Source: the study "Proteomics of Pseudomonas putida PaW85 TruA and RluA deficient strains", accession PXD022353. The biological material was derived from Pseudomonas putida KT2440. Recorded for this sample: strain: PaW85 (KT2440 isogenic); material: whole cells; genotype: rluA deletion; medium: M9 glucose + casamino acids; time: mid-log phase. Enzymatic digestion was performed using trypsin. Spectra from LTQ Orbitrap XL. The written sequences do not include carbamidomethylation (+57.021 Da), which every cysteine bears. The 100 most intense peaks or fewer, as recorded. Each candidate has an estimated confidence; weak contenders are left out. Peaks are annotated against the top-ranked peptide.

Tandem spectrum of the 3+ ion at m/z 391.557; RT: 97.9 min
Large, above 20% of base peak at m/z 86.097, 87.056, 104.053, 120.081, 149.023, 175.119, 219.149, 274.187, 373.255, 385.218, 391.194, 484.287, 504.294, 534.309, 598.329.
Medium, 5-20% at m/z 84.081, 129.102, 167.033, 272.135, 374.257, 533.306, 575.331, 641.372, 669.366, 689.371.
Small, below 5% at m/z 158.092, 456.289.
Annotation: 175.119 = y1 +R, 274.187 = y2 +V, 373.255 = y3 +V, 504.294 = y4 +M, 575.331 = y5 +A, 689.371 = y6 +N, 272.135 = b2 +RD, 385.218 = b3 +L, 484.287 = b4 +V, 598.329 = b5 +N, 669.366 = b6 +A, 158.092 = y1-17, 456.289 = a4, 641.372 = a6, 86.097 = imm(L/I), 87.056 = imm(N), 104.053 = imm(M), 374.257 = y3 isotope
Top candidate: RDLVNAMVVR
Posterior probability: 0.99
Other contenders: nothing close
Modifications: none | Chemical formula: C49H89N17O14S | Share of listed intensity explained: 69% | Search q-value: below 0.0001 | Residues whose order the peaks leave open: R1-D2